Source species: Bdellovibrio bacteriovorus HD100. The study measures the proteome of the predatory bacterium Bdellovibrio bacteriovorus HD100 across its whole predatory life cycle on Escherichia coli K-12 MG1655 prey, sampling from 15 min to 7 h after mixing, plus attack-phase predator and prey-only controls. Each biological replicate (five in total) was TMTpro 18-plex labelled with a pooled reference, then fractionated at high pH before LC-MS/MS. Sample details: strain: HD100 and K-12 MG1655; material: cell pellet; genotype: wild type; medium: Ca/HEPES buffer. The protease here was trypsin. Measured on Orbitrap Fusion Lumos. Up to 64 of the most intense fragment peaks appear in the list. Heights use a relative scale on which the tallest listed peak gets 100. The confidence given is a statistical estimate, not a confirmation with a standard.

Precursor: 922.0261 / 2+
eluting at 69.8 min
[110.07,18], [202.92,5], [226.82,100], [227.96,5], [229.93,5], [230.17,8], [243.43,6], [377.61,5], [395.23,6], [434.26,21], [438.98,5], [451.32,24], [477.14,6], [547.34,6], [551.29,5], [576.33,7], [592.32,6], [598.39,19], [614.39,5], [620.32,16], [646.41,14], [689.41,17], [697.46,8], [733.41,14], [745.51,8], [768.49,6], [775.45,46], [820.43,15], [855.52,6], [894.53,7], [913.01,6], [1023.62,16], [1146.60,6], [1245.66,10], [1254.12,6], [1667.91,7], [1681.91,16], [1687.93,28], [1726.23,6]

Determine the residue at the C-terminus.
Lysine, symbol K.

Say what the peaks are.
{"451.32": "y1", "434.26": "b1", "598.39": "y2", "620.32": "b3", "1023.62": "y7", "820.43": "b5", "733.41": "b4", "1245.66": "b10", "697.46": "y3", "855.52": "y5", "768.49": "y4", "913.01": "precursor-18^2", "592.32": "a3", "1146.60": "b9"}

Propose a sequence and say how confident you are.
[TMTpro]-EGEISPASAVFK[TMTpro] - 0.99

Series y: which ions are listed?
y1, y2, y3, y4, y5 and y7.

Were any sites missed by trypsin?
Count: 0.

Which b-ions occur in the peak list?
b1, b3, b4, b5, b9 and b10.